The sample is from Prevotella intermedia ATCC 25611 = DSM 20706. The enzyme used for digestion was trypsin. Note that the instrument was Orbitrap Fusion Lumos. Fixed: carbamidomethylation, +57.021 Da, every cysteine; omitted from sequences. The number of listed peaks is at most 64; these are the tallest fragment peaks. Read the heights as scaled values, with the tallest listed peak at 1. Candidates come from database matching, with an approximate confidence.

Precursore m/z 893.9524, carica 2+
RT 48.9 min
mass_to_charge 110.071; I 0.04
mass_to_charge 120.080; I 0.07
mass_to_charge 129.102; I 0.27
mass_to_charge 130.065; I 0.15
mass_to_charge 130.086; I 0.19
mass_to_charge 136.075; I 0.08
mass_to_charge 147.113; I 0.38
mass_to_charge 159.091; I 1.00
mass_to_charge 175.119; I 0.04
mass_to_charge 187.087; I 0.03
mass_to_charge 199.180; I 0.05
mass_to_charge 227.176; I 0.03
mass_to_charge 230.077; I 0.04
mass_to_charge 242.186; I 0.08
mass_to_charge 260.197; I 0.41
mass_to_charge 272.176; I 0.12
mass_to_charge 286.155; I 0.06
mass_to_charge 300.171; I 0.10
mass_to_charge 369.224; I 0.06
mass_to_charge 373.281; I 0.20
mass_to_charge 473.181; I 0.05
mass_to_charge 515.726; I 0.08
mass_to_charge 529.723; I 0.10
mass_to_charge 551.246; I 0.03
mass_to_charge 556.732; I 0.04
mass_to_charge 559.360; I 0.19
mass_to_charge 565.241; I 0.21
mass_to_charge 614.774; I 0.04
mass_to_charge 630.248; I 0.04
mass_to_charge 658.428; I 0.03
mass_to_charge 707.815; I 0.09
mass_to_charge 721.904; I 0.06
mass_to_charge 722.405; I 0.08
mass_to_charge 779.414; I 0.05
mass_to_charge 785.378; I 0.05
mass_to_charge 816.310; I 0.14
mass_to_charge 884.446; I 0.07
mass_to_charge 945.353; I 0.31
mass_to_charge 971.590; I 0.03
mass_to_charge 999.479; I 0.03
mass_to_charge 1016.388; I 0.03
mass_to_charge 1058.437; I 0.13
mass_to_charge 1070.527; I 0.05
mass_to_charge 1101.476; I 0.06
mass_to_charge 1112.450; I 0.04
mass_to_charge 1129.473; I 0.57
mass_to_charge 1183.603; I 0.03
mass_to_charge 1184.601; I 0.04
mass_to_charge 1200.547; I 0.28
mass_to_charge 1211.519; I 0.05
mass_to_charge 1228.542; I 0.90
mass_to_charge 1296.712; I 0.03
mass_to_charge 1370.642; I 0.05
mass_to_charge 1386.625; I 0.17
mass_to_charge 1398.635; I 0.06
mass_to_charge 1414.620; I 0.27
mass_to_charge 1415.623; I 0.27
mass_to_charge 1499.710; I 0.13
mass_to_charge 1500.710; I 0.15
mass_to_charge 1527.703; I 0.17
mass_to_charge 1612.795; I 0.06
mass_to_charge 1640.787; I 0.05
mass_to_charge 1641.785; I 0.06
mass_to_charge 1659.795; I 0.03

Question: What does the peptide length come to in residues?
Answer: A total of 15 residues.

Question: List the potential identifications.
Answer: NDDERADEIAVWLLK (very high, 99%)

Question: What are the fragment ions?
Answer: y1 at 147.113, y2 at 260.197, y3 at 373.281, y4 at 559.360, y5 at 658.428, y8 at 971.590, y12^2 at 721.904, y13^2 at 779.414, b2 at 230.077, b5 at 630.248, b7 at 816.310, b8 at 945.353, b8^2 at 473.181, b9 at 1058.437, b9^2 at 529.723, b10 at 1129.473, b10^2 at 565.241, b11 at 1228.542, b11^2 at 614.774, b12 at 1414.620, b12^2 at 707.815, b13 at 1527.703, b14 at 1640.787, y1-H2O at 129.102, y1-NH3 at 130.086, y2-H2O at 242.186, b10-NH3 at 1112.450, b10-NH3^2 at 556.732, b11-NH3 at 1211.519, a10 at 1101.476, a11 at 1200.547, a12 at 1386.625, a13 at 1499.710, a14 at 1612.795, LL-CO internal at 199.180, LL internal at 227.176, WL-CO internal at 272.176, VW internal at 286.155, WL internal at 300.171, Imm-W at 159.091, y12^2 iso1 at 722.405, b12 iso1 at 1415.623, a13 iso1 at 1500.710, b14 iso1 at 1641.785

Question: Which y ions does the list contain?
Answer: y1, y2, y3, y4, y5, y8, y12 and y13.

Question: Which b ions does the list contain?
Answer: b2, b5, b7, b8, b9, b10, b11, b12, b13 and b14.

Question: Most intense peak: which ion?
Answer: That's Imm-W at m/z 159.091, in other words the immonium ion of tryptophan.